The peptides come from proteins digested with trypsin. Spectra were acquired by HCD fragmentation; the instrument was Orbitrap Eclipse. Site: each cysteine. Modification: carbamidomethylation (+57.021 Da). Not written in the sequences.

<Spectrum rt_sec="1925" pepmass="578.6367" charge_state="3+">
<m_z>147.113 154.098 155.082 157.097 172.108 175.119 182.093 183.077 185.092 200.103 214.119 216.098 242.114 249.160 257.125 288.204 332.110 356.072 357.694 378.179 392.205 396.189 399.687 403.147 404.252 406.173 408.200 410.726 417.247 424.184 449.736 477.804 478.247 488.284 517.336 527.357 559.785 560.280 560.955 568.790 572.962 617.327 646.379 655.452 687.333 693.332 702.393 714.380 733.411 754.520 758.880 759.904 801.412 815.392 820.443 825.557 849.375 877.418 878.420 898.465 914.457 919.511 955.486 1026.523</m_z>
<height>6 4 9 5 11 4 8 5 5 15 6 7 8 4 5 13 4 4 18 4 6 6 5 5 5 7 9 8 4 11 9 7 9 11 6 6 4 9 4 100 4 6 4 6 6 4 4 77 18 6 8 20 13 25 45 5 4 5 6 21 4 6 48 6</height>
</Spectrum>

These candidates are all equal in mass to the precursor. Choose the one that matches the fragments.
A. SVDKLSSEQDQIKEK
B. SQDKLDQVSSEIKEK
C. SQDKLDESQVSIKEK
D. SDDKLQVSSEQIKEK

Answer B: SQDKLDQVSSEIKEK. Matching b and y ions: 3 for A, 15 for B, 7 for C and 4 for D.

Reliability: 99%
Matched peaks:
147.113 y1
216.098 b2
399.687 b7-NH3²⁺
404.252 y3
408.200 b7²⁺
410.726 y7²⁺
517.336 y4
572.962 precursor-NH3³⁺
646.379 y5
687.333 b6
702.393 y12²⁺
733.411 y6
759.904 y13²⁺
815.392 b7
820.443 y7
914.457 b8
919.511 y8
Likely also present: QAGPSPEAELR, 2+, precursor 577.80. Ions: y1 175.119, b2 200.103, b3 257.125, y2 288.204, y3 417.247, y4 488.284, y5 617.327, y6 714.380, y7 801.412, y8 898.465, y9 955.486, y10 1026.523